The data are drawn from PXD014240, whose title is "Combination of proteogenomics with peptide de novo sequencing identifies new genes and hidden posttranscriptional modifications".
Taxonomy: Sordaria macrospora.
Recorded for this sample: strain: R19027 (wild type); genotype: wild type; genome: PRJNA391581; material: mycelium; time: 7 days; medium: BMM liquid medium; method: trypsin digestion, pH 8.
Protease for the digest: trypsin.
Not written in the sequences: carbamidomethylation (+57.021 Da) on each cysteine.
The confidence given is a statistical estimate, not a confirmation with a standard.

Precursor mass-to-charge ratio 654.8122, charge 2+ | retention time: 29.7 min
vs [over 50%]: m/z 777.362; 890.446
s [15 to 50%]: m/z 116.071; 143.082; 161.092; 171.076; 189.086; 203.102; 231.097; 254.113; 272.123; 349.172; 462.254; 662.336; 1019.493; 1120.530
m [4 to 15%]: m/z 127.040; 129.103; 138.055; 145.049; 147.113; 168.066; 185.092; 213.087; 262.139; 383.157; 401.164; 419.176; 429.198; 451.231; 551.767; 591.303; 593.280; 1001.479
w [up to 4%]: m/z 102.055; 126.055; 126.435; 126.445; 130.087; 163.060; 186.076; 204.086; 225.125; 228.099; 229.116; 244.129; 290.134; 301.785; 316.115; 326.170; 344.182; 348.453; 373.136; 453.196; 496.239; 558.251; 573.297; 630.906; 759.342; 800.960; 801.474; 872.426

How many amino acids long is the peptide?
The peptide has 12 residues.

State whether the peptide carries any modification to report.
None.

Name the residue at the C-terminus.
It is lysine (K).

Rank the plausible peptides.
* STTEIDAELSDK: 99%

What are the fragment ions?
147.113 (y1) | 262.139 (y2) | 349.172 (y3) | 462.254 (y4) | 591.303 (y5) | 662.336 (y6) | 777.362 (y7) | 890.446 (y8) | 1019.493 (y9) | 1120.530 (y10) | 189.086 (b2) | 290.134 (b3) | 419.176 (b4) | 129.103 (y1-H2O) | 130.087 (y1-NH3) | 244.129 (y2-H2O) | 872.426 (y8-H2O) | 1001.479 (y9-H2O) | 551.767 (y10-H2O++) | 171.076 (b2-H2O) | 272.123 (b3-H2O) | 401.164 (b4-H2O) | 161.092 (a2) | 185.092 (internal TT-H2O) | 203.102 (internal TT) | 213.087 (internal TE-H2O) | 229.116 (internal ID) | 231.097 (internal TE) | 316.115 (internal DAE) | 326.170 (internal TEI-H2O) | 344.182 (internal TEI) | 429.198 (internal EIDA) | 102.055 (E immonium)

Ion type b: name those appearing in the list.
b2, b3 and b4.